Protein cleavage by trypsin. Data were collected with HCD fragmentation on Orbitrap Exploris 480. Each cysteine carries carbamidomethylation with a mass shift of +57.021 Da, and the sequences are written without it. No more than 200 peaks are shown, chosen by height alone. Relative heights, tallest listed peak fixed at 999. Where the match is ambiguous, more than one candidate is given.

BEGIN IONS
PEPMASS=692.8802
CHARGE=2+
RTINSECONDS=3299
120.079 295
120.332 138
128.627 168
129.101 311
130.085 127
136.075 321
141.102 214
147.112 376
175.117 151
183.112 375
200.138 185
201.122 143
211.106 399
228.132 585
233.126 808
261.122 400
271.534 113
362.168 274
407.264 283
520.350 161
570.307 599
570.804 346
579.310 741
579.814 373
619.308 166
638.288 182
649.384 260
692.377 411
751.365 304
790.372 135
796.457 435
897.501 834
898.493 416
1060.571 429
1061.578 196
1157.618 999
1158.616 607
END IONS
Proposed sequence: LNPYTFELFLK
How sure: 0.99
Modifications: none
Precursor error: +1.4 ppm
Explained intensity: 80%
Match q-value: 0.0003
Peak assignments: 120.08 immonium F, 129.10 y1-H2O, 130.09 y1-NH3, 136.08 immonium Y, 147.11 y1, 200.14 a2, 211.11 b2-NH3, 228.13 b2, 233.13 int. PY-CO, 261.12 int. PY, 362.17 int. PYT, 407.26 y3, 520.35 y4, 570.31 y9-H2O²⁺, 570.80 y9-H2O²⁺ 13C, 579.31 y9²⁺, 579.81 y9²⁺ 13C, 649.38 y5, 751.37 int. PYTFEL, 796.46 y6, 897.50 y7, 1060.57 y8, 1061.58 y8 13C, 1157.62 y9, 1158.62 y9 13C